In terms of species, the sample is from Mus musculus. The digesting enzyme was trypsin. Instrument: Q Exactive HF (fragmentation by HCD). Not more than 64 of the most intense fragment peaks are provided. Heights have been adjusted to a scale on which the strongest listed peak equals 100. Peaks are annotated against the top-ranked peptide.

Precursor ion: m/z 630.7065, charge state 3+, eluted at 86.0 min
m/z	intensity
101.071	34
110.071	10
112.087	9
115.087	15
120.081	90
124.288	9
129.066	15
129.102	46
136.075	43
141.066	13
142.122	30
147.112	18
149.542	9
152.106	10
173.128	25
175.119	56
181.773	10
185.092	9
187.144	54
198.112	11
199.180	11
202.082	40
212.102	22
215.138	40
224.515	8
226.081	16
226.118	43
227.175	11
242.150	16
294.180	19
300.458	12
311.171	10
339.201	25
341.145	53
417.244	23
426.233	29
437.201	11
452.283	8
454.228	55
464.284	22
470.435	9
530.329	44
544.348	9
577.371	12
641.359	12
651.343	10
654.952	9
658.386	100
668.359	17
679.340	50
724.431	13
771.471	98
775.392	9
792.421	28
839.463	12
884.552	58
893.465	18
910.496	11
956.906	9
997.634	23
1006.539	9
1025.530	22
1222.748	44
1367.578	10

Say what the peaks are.
101.071 is immonium Q, 112.087 is immonium R-NH3, 175.119 is y1, 187.144 is a2, 215.138 is b2, 294.180 is b3-H2O, 339.201 is int(LPQ), 341.145 is int(PEN), 417.244 is y2, 452.283 is int(LPQI), 454.228 is int(PENL), 530.329 is y3, 641.359 is y4-NH3, 658.386 is y4, 668.359 is b6, 679.340 is int(PENLPQ), 771.471 is y5, 884.552 is y6, 893.465 is b8, 997.634 is y7, 1222.748 is y9

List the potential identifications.
ITPENLPQILLQLK[Glutaryl]R - 90%

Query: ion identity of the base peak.
Identity of m/z 658.386: y4 - the last 4 residues (QLKR), charge 1+.

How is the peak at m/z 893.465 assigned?
m/z: 893.465 | Ion: b8 | Description: the first 8 residues (ITPENLPQ), charge 1+